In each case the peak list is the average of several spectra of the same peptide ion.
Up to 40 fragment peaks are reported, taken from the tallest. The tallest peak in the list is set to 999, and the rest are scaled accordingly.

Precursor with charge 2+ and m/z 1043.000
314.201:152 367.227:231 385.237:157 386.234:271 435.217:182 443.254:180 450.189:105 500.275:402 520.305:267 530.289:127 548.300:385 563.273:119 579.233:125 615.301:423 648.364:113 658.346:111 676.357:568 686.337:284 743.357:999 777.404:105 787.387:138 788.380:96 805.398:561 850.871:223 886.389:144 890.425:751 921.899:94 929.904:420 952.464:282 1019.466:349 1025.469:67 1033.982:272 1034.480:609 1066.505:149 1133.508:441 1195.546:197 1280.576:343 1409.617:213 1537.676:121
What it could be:
- LLSAYQEFNEFGADGGPAAK	99%
Modified residues: none; Theoretical neutral mass: 2083.9851 Da; Share of listed intensity explained: 96%; Residues whose order the peaks leave open: P17-K20
Ion assignments: 314.20 b3, 367.23 b4-H2O, 385.24 b4, 386.23 y4, 435.22 internal-LSAY, 443.25 y5, 450.19 internal-SAYQ, 500.28 y6, 520.31 a5, 530.29 b5-H2O, 548.30 b5, 615.30 y7, 648.36 a6, 658.35 b6-H2O, 676.36 b6, 686.34 y8, 743.36 y9, 777.40 a7, 787.39 b7-H2O, 788.38 b7-H2O 13C, 805.40 b7, 850.87 y16^2, 886.39 y17^2, 890.43 y10, 929.90 y18^2, 952.46 b8, 1019.47 y11, 1033.98 p-H2O^2, 1034.48 p-NH3^2, 1066.51 b9, 1133.51 y12, 1195.55 b10, 1280.58 y13, 1409.62 y14, 1537.68 y15

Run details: Organism of origin: Zea mays. MS/MS fragmentation: CID.